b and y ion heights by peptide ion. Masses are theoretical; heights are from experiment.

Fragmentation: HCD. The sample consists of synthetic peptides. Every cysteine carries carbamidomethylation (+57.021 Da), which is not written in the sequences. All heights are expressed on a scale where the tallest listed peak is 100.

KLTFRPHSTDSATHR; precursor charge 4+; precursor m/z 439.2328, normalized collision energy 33
156.59 = 14 [y2++]; 175.12 = 63 [y1]; 207.12 = 21 [y3++]; 242.19 = 8 [b2]; 242.63 = 10 [y4++]; 286.15 = 18 [y5++]; 312.18 = 55 [y2]; 343.66 = 3 [y6++]; 394.19 = 3 [y7++]; 395.21 = 19 [b10+++];
413.23 = 100 [y3]; 424.22 = 5 [b11+++]; 437.70 = 5 [y8++]; 440.76 = 8 [b7++]; 471.23 = 4 [y12+++]; 484.26 = 35 [y4]; 504.91 = 33 [y13+++]; 506.23 = 8 [y9++]; 534.80 = 4 [b9++]; 542.61 = 26 [y14+++];
554.76 = 5 [y10++]; 571.29 = 41 [y5]; 592.31 = 26 [b10++]; 632.81 = 8 [y11++]; 635.83 = 20 [b11++]; 646.40 = 3 [b5]; 671.35 = 4 [b12++]; 686.32 = 25 [y6]; 706.34 = 24 [y12++]; 756.87 = 25 [y13++];
787.37 = 14 [y7]; 874.40 = 11 [y8]; 1011.46 = 4 [y9]; 1108.51 = 3 [y10]

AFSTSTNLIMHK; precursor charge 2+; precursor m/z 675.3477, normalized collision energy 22
147.11 = 12 [y1]; 219.11 = 33 [b2]; 284.17 = 16 [y2]; 306.14 = 14 [b3]; 407.19 = 2 [b4]; 415.21 = 26 [y3]; 472.26 = 3 [y8++]; 494.22 = 3 [b5]; 522.78 = 18 [y9++]; 528.30 = 16 [y4];
566.29 = 100 [y10++]; 639.83 = 24 [y11++]; 641.38 = 5 [y5]; 709.32 = 2 [b7]; 755.42 = 15 [y6]; 822.40 = 8 [b8]; 856.47 = 20 [y7]; 935.48 = 7 [b9]; 943.50 = 36 [y8]; 1044.55 = 25 [y9];
1066.52 = 5 [b10]; 1131.58 = 61 [y10]; 1203.58 = 11 [b11]

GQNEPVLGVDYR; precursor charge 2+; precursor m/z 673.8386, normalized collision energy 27
175.12 = 2 [y1]; 186.09 = 24 [b2]; 300.13 = 12 [b3]; 338.18 = 23 [y2]; 429.17 = 20 [b4]; 453.21 = 10 [y3]; 459.76 = 14 [y8++]; 552.28 = 3 [y4]; 609.30 = 32 [y5]; 625.29 = 3 [b6];
722.38 = 19 [y6]; 738.38 = 6 [b7]; 821.45 = 5 [y7]; 894.47 = 2 [b9]; 918.50 = 100 [y8]; 1047.55 = 8 [y9]; 1161.59 = 15 [y10]

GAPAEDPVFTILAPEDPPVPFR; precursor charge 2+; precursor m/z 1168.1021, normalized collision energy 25
175.12 = 3 [y1]; 226.12 = 2 [b3]; 297.16 = 3 [b4]; 419.24 = 19 [y3]; 426.20 = 6 [b5]; 541.23 = 11 [b6]; 615.36 = 1 [y5]; 712.41 = 100 [y6]; 737.35 = 13 [b8]; 827.44 = 3 [y7];
884.41 = 15 [b9]; 897.99 = 7 [y16++]; 956.48 = 1 [y8]; 985.46 = 7 [b10]; 1053.54 = 99 [y9]; 1055.55 = 9 [y19++]; 1098.55 = 14 [b11]; 1104.07 = 29 [y20++]; 1124.57 = 43 [y10]; 1211.63 = 16 [b12];
1237.66 = 38 [y11]; 1282.67 = 35 [b13]; 1350.74 = 12 [y12]; 1451.79 = 18 [y13]; 1598.86 = 13 [y14]; 1623.79 = 14 [b16]; 1697.93 = 2 [y15]; 1794.98 = 16 [y16]; 1910.01 = 4 [y17]; 1916.96 = 2 [b19]

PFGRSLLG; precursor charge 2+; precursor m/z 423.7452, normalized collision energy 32
189.12 = 17 [y2]; 273.15 = 1 [b5++]; 329.69 = 1 [b6++]; 458.25 = 3 [b4]; 545.28 = 39 [b5]; 658.37 = 100 [b6]; 749.43 = 1 [y7]; 771.45 = 2 [b7]

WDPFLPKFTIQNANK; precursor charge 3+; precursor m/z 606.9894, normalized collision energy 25
147.11 = 2 [y1]; 261.16 = 2 [y2]; 302.11 = 21 [b2]; 446.24 = 2 [y4]; 468.25 = 1 [y8++]; 574.29 = 4 [y5]; 580.82 = 17 [y10++]; 637.37 = 11 [y11++]; 659.32 = 2 [b5]; 687.38 = 3 [y6];
710.90 = 12 [y12++]; 759.43 = 100 [y13++]; 788.43 = 4 [y7]; 816.94 = 13 [y14++]; 935.49 = 3 [y8]; 1160.64 = 9 [y10]

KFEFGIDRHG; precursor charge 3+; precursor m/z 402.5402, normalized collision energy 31
185.10 = 6 [y3++]; 213.10 = 16 [y2]; 242.62 = 5 [y4++]; 276.17 = 3 [b2]; 299.16 = 11 [y5++]; 327.67 = 17 [y6++]; 369.20 = 30 [y3]; 401.20 = 48 [y7++]; 405.21 = 19 [b3]; 465.73 = 10 [y8++];
484.23 = 100 [y4]; 497.26 = 3 [b8++]; 539.26 = 29 [y9++]; 552.28 = 7 [b4]; 597.31 = 22 [y5]; 609.30 = 18 [b5]; 654.33 = 80 [y6]; 801.40 = 68 [y7]; 930.44 = 12 [y8]